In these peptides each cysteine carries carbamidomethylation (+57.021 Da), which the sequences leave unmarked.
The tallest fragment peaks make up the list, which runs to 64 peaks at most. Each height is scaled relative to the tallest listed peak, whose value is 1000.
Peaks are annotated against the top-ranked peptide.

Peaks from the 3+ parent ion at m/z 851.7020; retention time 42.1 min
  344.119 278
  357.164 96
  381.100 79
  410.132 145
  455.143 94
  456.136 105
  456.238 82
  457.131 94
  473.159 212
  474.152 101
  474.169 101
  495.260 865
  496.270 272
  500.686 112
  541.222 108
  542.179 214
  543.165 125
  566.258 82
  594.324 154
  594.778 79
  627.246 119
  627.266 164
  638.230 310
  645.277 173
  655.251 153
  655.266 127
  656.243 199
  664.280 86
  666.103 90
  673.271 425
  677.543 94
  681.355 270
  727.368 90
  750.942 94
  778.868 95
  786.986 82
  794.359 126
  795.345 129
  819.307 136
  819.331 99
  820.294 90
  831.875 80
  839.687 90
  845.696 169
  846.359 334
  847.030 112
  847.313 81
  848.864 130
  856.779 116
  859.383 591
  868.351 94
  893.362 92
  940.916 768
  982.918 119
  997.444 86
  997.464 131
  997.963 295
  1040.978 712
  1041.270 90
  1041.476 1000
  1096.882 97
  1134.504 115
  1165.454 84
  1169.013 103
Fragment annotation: y4 (495.26); y5 (594.32); y6 (681.36); y15^2 (859.38); y16^2 (940.92); y17^2 (997.46); y18^2 (1040.98); b4 (344.12); b5 (473.16); b7 (673.27); b9 (893.36); b5-H2O (455.14); b5-NH3 (456.14); b6-H2O (542.18); b6-NH3 (543.17); b7-H2O (655.27); b7-NH3 (656.24); b8-NH3 (819.31); a7 (645.28); precursor-H2O^3 (845.70); y17^2 iso1 (997.96); y18^2 iso1 (1041.48)
Likeliest peptide: GDNGESIYGPTFEDENFSVPHNK (0.90)
Chemical formula: C111H157N29O41
Observed mass: 2552.084 Da
Order taken from the database: G1-G4, P10-F17, P20-K23

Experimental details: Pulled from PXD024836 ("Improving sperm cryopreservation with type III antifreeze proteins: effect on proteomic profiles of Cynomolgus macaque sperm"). Sample conditions: organism: Macaca fascicularis; material: sperm. enzyme=trypsin. The peptides were measured on timsTOF Pro.